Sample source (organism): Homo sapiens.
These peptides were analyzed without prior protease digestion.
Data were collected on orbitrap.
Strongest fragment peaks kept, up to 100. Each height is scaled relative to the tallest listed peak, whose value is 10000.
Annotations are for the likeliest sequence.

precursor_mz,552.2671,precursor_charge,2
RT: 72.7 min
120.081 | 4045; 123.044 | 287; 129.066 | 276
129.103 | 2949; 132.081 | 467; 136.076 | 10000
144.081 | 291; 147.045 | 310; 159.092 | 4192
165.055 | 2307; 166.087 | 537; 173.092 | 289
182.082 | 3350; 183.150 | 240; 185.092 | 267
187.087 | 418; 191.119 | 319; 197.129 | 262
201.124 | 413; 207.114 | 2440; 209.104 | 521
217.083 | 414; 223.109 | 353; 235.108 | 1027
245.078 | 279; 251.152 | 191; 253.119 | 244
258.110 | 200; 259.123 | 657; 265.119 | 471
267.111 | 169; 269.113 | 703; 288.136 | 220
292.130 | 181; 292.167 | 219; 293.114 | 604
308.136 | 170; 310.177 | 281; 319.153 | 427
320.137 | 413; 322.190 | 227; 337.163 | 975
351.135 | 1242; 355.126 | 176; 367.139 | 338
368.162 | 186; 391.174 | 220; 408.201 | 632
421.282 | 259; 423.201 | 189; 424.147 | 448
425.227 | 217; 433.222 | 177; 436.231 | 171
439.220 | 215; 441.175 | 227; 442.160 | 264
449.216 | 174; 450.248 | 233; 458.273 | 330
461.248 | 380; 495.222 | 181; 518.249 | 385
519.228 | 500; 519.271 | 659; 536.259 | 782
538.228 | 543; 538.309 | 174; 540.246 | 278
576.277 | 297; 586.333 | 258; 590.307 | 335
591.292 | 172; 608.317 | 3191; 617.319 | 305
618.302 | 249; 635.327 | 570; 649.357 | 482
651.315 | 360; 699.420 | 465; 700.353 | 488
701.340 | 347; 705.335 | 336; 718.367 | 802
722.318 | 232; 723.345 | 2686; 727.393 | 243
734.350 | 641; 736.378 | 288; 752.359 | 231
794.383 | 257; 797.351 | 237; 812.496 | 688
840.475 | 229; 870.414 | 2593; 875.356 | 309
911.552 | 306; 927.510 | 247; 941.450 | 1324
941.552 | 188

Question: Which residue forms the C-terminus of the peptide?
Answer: Y (tyrosine).

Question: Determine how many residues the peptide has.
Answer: 9 amino acid residues.

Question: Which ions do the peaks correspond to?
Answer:
136.076  imm Y
159.092  imm W
182.082  y1
337.163  b3
718.367  b7-18
536.259  b5
408.201  b4
635.327  b6
519.228  b5-17
319.153  b3-18
320.137  b3-17
518.249  b5-18
617.319  b6-18
736.378  b7
618.302  b6-17
391.174  b4-17
368.162  y2
436.231  internal HAQV

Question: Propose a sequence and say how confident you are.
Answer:
- QAHAQVTWY: near certain, 99%

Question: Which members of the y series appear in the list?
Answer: y1 and y2.

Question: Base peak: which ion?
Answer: The peak at m/z 136.076 belongs to imm Y, i.e. the immonium ion of tyrosine.

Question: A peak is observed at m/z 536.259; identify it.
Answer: The ion at m/z 536.259 is b5, corresponding to the first 5 residues (QAHAQ), charge 1+.